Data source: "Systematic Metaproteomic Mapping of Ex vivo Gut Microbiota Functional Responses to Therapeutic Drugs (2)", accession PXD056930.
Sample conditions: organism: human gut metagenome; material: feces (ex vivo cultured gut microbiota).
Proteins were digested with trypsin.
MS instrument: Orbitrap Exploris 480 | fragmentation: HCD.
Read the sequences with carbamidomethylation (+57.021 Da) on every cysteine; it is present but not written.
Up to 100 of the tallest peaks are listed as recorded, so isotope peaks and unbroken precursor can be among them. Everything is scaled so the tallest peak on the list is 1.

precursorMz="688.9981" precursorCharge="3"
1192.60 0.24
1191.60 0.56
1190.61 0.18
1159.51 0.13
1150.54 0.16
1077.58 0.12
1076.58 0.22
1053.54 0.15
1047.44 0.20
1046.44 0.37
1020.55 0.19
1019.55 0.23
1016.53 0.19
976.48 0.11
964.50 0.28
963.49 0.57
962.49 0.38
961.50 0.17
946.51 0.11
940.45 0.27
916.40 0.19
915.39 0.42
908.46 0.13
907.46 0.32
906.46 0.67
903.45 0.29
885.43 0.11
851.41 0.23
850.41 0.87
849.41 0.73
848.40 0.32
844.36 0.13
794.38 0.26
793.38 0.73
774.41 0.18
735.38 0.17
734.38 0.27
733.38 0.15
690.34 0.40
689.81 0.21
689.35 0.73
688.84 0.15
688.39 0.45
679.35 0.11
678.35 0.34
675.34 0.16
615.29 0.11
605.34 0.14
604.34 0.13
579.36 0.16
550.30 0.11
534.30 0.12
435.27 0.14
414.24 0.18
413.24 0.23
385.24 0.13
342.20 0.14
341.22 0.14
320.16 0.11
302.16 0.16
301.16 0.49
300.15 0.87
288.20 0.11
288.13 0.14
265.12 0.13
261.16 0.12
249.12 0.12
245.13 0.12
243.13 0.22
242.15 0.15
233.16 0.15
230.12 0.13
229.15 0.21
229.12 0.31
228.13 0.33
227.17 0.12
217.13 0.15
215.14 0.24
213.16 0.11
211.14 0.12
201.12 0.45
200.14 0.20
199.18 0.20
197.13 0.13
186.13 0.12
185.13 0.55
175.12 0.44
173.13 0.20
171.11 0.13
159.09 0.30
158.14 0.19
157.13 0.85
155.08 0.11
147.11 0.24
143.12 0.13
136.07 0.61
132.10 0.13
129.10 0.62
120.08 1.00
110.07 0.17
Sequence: LADKGDDEAMIIDQDFLR, firm, 99%
Mods: none
Elemental formula: C88H141N23O32S
Monoisotopic mass: 2063.9834 Da
Mass error: -5.3 ppm
Explained intensity: 33%
Neutral mass: 2063.972 Da
Assigned peaks:
y1 175.12
y2 288.20
y3 435.27
y4 550.30
y5 678.35
y6 793.38
y7 906.46
y8 1019.55
b2 185.13
b3 300.15
b8 844.36
b9 915.39
b10 1046.44
a2 157.13
internal-IID 342.20
immonium F 120.08
a2 iso1 158.14
b2 iso1 186.13
y5 iso1 679.35
y6 iso1 794.38
y7 iso1 907.46
y7 iso2 908.46
b9 iso1 916.40
y8 iso1 1020.55
b10 iso1 1047.44